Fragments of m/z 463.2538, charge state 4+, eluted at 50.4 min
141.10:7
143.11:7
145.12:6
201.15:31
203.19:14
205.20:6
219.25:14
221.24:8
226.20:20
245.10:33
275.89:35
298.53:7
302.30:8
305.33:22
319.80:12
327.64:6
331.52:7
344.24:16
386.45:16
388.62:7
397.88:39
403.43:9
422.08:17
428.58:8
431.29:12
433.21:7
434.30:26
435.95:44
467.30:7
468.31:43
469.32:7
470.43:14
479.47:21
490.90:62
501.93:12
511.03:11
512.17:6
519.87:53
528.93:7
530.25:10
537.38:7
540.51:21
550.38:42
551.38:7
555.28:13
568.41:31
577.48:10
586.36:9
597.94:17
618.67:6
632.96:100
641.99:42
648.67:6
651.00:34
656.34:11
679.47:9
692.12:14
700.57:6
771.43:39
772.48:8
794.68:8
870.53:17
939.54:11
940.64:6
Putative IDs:
- (itraq8)-YSTDVSVDEVK(itraq8) (prob. 99%)
Chemical formula: C67[13C]14H132N18[15N]2O28 | Explained intensity: 62% | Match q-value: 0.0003 | From protein: Glutamate dehydrogenase 1, mitochondrial (Glud1, P10860) | Position in protein: 152-162 | Order not fixed by the main ion series: none
Matched peaks:
141.10:7 <?>
143.11:7 <?>
145.12:6 <?>
201.15:31 <?>
203.19:14 <?>
205.20:6 <?>
219.25:14 <?>
221.24:8 <?>
226.20:20 <y1 2+>
245.10:33 <?>
275.89:35 <y2 2+>
298.53:7 <?>
302.30:8 <?>
305.33:22 <?>
319.80:12 <?>
327.64:6 <?>
331.52:7 <?>
344.24:16 <?>
386.45:16 <b4 2+>
388.62:7 <?>
397.88:39 <y4 2+>
403.43:9 <?>
422.08:17 <?>
428.58:8 <?>
431.29:12 <?>
433.21:7 <?>
434.30:26 <y1-NH3>
435.95:44 <b5 2+>
467.30:7 <?>
468.31:43 <b1>
469.32:7 <b1 isotope>
470.43:14 <b6-H2O 2+>
479.47:21 <b6 2+>
490.90:62 <y6 2+>
501.93:12 <?>
511.03:11 <?>
512.17:6 <?>
519.87:53 <b7-H2O 2+>
528.93:7 <b7 2+>
530.25:10 <?>
537.38:7 <b2-H2O>
540.51:21 <y7 2+>
550.38:42 <y2>
551.38:7 <y2 isotope>
555.28:13 <b2>
568.41:31 <?>
577.48:10 <b8-H2O 2+>
586.36:9 <b8 2+>
597.94:17 <y8 2+>
618.67:6 <?>
632.96:100 <?>
641.99:42 <b9-H2O 2+>
648.67:6 <y9 2+>
651.00:34 <b9 2+>
656.34:11 <b3>
679.47:9 <y3>
692.12:14 <y10 2+>
700.57:6 <b10 2+>
771.43:39 <b4>
772.48:8 <b4 isotope>
794.68:8 <y4>
870.53:17 <b5>
939.54:11 <b6-H2O>
940.64:6 <b6-H2O isotope>

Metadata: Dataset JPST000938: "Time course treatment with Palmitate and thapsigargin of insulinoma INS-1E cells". The sample was sourced from Rattus rattus. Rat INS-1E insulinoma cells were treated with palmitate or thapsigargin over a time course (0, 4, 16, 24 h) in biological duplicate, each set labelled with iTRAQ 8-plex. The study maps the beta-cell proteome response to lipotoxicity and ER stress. The sample: material: INS-1E insulinoma cells; strain: INS-1E. Digested with trypsin. Data were collected with CID fragmentation on LTQ Orbitrap Velos. The fragment scans are low resolution (about ±0.5 m/z).